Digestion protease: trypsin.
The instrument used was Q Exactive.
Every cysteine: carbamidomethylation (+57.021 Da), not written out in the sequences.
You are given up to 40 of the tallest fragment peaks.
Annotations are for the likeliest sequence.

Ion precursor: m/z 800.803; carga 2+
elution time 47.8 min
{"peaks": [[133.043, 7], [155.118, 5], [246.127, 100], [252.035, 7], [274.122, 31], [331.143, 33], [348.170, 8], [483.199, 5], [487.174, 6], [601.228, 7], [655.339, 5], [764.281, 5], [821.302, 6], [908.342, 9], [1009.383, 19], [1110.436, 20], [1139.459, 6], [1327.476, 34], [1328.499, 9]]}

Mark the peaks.
487.174	y4
601.228	y5
764.281	y6
821.302	y7
908.342	y8
1009.383	y9
1110.436	y10
1327.476	y12
274.122	b2
331.143	b3
133.043	a1
246.127	a2

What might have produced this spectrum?
CLGCTTSGYNHDES - almost certain, 99%

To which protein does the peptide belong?
Multidrug transporter (PA0359, Q9I6D5), residues 101 to 114.

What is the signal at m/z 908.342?
m/z: 908.342 | Ion: y8 | Description: the last 8 residues (SGYNHDES), charge 1+

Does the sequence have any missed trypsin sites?
Zero.